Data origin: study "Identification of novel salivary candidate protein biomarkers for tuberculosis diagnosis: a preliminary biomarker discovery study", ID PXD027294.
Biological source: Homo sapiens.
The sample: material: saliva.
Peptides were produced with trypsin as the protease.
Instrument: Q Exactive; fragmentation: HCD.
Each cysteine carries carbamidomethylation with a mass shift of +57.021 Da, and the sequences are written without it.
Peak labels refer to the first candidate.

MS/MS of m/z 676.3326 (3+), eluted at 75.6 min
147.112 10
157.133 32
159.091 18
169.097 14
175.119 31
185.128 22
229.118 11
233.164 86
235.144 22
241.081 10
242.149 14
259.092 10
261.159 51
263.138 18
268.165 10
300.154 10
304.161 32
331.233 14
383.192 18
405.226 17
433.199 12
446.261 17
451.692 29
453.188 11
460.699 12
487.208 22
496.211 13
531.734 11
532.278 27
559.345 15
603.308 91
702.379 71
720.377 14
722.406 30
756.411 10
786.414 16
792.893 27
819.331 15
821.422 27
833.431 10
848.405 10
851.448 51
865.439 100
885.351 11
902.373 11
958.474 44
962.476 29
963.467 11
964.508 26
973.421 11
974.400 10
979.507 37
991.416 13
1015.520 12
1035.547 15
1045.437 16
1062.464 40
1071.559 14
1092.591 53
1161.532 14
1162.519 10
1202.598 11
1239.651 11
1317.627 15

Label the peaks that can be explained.
175.119 is y1 +R | 405.226 is y3 +MV | 821.422 is y7 | 958.474 is y8 +H | 1071.559 is y9 +L | 1202.598 is y10 +M | 1317.627 is y11 +D | 792.893 is y14++ +PAV | 185.128 is b2 +AL | 848.405 is y15-H2O++ | 157.133 is a2

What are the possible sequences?
1. ALEEPAVDMLHTVTDMVR 0.90
Apparently also in the isolation window: QGHFYGETAAVYVAVEER/3 at m/z 675.99, with 304.161 is y2 | 603.308 is y5 | 702.379 is y6 | 865.439 is y7 | 964.508 is y8 | 1035.547 is y9 | 1062.464 is b10 | 1161.532 is b11